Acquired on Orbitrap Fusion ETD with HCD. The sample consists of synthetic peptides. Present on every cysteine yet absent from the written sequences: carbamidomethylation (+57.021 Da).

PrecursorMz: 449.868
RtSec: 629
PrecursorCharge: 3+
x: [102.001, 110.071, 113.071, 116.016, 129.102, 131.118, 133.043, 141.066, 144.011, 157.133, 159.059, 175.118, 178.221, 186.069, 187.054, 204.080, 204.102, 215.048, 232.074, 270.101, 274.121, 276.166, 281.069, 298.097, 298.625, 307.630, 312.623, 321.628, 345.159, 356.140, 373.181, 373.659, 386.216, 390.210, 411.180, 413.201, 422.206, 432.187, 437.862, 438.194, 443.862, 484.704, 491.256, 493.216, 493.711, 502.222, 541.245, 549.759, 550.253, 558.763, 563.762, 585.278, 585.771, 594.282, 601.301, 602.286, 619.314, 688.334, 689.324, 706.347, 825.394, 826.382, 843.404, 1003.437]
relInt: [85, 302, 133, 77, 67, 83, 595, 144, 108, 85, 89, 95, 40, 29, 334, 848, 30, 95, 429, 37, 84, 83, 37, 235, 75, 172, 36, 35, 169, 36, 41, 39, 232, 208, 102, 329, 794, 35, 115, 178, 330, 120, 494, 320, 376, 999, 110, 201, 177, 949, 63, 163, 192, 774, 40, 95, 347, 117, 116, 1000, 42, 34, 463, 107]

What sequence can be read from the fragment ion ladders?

Precursor: m/z 449.868; charge: 3+; neutral mass: 1346.582 Da.

y series read C-terminus first; origin at water plus a proton (19.018):
y1 175.118: +156.100 = R
y2 276.166: +101.048 = T
y3 390.210: +114.044 = N
y4 491.256: +101.046 = T
y5 619.314: +128.058 = Q
y6 706.347: +87.033 = S
y7 843.404: +137.057 = H
y8 1003.437: +160.033 = C(+57.02)
What is left from the last y ion to MH+: 344.15 = a stretch of undetermined residues

b ions: N-terminus first, starting mass one proton (1.007):
b2 232.074: +231.067 = a mass that would fit A + C(+57.02)
b3 345.159: +113.085 = L/I

That gives [231.067]LCHSQTNTR; these steps do not settle the rest. Each L may be isoleucine.

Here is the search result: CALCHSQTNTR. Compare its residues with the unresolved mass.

The gap of 231.067 is C[Carbamidomethyl]A, calculated 231.068.
The peptide's calculated mass is 1346.582 Da.

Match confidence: 99%
Ions assigned: y1 = 175.118 | y2 = 276.166 | y3 = 390.210 | y4 = 491.256 | y5 = 619.314 | y6 = 706.347 | y7 = 843.404 | y7²⁺ = 422.206 | y8 = 1003.437 | y8²⁺ = 502.222 | y9²⁺ = 558.763 | y10²⁺ = 594.282 | b2 = 232.074 | b3 = 345.159 | b5²⁺ = 321.628 | y3-NH3 = 373.181 | y5-H2O = 601.301 | y5-NH3 = 602.286 | y6-H2O = 688.334 | y6-NH3 = 689.324 | y7-H2O = 825.394 | y7-NH3 = 826.382 | y7-H2O²⁺ = 413.201 | y8-H2O²⁺ = 493.216 | y8-NH3²⁺ = 493.711 | y9-H2O²⁺ = 549.759 | y9-NH3²⁺ = 550.253 | y10-H2O²⁺ = 585.278 | y10-NH3²⁺ = 585.771 | b5-H2O²⁺ = 312.623 | b6-H2O²⁺ = 356.140 | a1 = 133.043 | a2 = 204.080 | parent-H2O³⁺ = 443.862 | internal CH-CO = 270.101 | internal LC = 274.121 | internal CH = 298.097 | internal LCH = 411.180 | immonium H = 110.071